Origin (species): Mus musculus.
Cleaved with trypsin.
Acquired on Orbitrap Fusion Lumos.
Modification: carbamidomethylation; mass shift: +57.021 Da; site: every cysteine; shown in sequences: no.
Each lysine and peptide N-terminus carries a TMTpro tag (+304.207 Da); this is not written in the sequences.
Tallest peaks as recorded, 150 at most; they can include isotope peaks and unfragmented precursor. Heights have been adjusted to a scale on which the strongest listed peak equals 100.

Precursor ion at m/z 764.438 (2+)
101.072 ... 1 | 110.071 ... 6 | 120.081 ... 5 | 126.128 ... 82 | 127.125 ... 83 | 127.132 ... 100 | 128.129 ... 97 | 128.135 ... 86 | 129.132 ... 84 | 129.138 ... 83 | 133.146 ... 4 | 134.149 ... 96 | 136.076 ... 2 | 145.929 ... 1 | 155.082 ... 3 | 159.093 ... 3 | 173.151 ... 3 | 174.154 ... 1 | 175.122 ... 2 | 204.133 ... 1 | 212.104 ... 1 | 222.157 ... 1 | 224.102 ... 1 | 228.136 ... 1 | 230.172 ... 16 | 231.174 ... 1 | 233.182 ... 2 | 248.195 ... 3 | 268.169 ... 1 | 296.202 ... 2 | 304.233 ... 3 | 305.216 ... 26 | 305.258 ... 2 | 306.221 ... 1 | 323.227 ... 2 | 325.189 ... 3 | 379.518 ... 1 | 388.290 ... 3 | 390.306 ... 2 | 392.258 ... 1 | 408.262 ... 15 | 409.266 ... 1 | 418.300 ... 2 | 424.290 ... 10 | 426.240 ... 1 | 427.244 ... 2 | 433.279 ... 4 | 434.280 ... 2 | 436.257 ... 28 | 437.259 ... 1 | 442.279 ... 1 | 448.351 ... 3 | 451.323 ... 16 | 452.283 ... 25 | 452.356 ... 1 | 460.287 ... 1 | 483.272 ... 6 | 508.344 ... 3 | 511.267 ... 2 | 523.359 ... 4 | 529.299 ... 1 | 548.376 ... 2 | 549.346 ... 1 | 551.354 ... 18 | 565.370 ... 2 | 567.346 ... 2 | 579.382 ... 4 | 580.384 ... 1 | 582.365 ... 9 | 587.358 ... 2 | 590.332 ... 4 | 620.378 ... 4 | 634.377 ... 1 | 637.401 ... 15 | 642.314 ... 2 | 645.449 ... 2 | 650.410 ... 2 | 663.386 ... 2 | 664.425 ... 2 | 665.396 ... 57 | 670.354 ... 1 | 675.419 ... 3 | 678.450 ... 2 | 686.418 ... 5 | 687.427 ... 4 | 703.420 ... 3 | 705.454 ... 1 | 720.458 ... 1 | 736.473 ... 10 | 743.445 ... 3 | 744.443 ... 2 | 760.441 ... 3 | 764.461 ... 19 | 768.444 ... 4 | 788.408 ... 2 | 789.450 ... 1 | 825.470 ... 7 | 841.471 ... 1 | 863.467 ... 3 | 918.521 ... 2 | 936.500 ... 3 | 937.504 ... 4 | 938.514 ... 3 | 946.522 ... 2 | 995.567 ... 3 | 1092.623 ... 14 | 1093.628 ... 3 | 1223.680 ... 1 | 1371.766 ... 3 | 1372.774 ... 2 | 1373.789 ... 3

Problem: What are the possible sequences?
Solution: MPGLGWMK, probability 99%

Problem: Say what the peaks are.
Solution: 126.128 -> reporter, 127.125 -> reporter, 127.132 -> reporter, 128.129 -> reporter, 128.135 -> reporter, 129.132 -> reporter, 129.138 -> reporter, 133.146 -> reporter, 134.149 -> reporter, 159.093 -> imm. W, 228.136 -> int GLG, 268.169 -> int PGL, 305.216 -> intact tag, 306.221 -> intact tag+i, 325.189 -> int PGLG, 408.262 -> a1, 409.266 -> a1+i, 436.257 -> b1, 437.259 -> b1+i, 451.323 -> y1, 511.267 -> int PGLGW, 582.365 -> y2, 590.332 -> b3, 642.314 -> int PGLGWM, 675.419 -> a4, 703.420 -> b4, 760.441 -> b5, 768.444 -> y3, 825.470 -> y4, 918.521 -> a6, 946.522 -> b6, 995.567 -> y6, 1092.623 -> y7, 1093.628 -> y7+i
Probable second peptide in the scan: QPGVGPASVMVGNLVAGK [z=3] - 508.344 -> y2, 579.382 -> y3, 678.450 -> y4, 686.418 -> b4, 743.445 -> b5